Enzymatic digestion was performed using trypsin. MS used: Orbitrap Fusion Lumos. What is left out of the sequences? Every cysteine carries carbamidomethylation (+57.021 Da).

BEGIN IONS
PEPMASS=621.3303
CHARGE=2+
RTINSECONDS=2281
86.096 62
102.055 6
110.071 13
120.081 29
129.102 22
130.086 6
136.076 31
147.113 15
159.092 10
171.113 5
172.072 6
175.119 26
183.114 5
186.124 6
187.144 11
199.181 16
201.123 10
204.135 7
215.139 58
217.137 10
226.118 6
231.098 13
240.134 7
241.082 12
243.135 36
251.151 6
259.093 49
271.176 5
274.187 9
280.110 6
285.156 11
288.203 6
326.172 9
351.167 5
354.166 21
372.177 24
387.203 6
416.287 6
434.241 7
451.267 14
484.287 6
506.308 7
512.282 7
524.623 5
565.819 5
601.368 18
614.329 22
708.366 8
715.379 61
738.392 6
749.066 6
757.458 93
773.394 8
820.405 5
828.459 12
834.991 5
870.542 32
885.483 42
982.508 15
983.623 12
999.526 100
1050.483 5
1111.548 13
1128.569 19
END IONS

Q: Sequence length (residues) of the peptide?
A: Number of residues: 10.

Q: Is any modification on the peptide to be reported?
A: No, none.

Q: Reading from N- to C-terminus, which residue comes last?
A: Arginine, symbol R.

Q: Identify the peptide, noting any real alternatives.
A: LENGLTYYIR
ID confidence: confident, 99%

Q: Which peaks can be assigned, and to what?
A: 86.10 imm. L/I; 102.06 imm. E; 136.08 imm. Y; 171.11 int(GL); 172.07 int(NG); 175.12 y1+; 215.14 a2+; 243.14 b2+; 271.18 y2-NH3+; 285.16 int(NGL); 288.20 y2+; 434.24 y3-NH3+; 451.27 y3+; 614.33 y4+; 715.38 y5+; 828.46 y6+; 885.48 y7+; 982.51 y8-NH3+; 999.53 y8+; 1111.55 y9-NH3+; 1128.57 y9+

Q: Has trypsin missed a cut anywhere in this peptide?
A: No missed cleavages.

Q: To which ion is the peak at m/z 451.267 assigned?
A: You are looking at y3+ at m/z 451.267, which corresponds to the last 3 residues (YIR), charge 1+.

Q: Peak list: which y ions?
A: y1, y2, y3, y4, y5, y6, y7, y8 and y9.

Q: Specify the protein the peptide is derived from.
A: Peptidase M16 (CTM53_08015, A0AAJ3RTL3), residues 34 to 43; the same sequence is also encoded elsewhere (other genes: 13).